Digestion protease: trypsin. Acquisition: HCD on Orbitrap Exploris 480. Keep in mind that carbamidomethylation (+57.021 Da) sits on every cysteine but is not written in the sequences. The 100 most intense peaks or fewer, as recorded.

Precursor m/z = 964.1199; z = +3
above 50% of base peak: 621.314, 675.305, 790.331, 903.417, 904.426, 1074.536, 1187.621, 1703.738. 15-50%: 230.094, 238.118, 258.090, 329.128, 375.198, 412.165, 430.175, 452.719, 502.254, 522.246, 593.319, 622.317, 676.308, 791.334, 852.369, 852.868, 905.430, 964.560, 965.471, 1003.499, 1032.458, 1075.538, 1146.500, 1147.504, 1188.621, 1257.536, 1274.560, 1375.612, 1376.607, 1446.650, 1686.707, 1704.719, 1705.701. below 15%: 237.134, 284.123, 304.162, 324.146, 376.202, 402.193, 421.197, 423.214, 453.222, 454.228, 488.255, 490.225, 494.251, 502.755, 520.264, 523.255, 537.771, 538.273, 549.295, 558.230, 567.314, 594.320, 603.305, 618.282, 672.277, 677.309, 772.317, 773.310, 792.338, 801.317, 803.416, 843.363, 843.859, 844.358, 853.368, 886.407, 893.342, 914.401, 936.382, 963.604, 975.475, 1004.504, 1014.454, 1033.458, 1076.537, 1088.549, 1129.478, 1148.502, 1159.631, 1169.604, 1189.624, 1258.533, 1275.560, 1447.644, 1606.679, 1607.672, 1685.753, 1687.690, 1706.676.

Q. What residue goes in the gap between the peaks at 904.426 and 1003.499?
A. Observed 99.073, residue mass 99.068, matched to valine (V).

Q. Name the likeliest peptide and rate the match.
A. TPWHVPADVALPCATQNELN(deam)GQDAER, confident, 99%

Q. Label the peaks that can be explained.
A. 304.16 y2, 375.20 y3, 490.23 y4, 618.28 y5, 675.31 y6, 790.33 y7, 903.42 y8, 1032.46 y9, 1146.50 y10, 1274.56 y11, 1375.61 y12, 1446.65 y13, 1606.68 y14, 1703.74 y15, 852.37 y15++, 522.25 b4, 621.31 b5, 904.43 b8, 452.72 b8++, 1003.50 b9, 502.25 b9++, 1074.54 b10, 537.77 b10++, 1187.62 b11, 772.32 y7-H2O, 773.31 y7-NH3, 1014.45 y9-H2O, 1129.48 y10-NH3, 1257.54 y11-NH3, 1686.71 y15-NH3, 843.36 y15-H2O++, 843.86 y15-NH3++, 603.31 b5-H2O, 1169.60 b11-H2O, 494.25 a4, 593.32 a5, 1159.63 a11, 230.09 int(PC-CO), 237.13 int(HV), 258.09 int(PC), 284.12 int(PAD), 324.15 int(WH), 329.13 int(PCA), 421.20 int(PWH), 423.21 int(WHV), 430.18 int(PCAT), 454.23 int(PADVA), 520.26 int(PWHV), 558.23 int(PCATQ), 567.31 int(PADVAL), 672.28 int(PCATQN), 376.20 y3 13C, 453.22 b8++ 13C, 502.76 b9++ 13C, 538.27 b10++ 13C, 594.32 a5 13C, 622.32 b5 13C, 676.31 y6 13C, 677.31 y6 13C2, 791.33 y7 13C, 792.34 y7 13C2, 844.36 y15-NH3++ 13C, 852.87 y15++ 13C, 853.37 y15++ 13C2, 905.43 b8 13C, 1004.50 b9 13C, 1033.46 y9 13C, 1075.54 b10 13C, 1076.54 b10 13C2, 1147.50 y10 13C, 1148.50 y10 13C2, 1188.62 b11 13C, 1189.62 b11 13C2, 1258.53 y11-NH3 13C, 1275.56 y11 13C, 1376.61 y12 13C, 1447.64 y13 13C, 1607.67 y14 13C

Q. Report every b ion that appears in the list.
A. b4, b5, b8, b9, b10 and b11.

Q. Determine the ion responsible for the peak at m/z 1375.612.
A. Peak at m/z 1375.612, assigned y12: the last 12 residues (TQNELNGQDAER), charge 1+.

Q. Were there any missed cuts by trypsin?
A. None present.

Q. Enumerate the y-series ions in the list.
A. y2, y3, y4, y5, y6, y7, y8, y9, y10, y11, y12, y13, y14 and y15.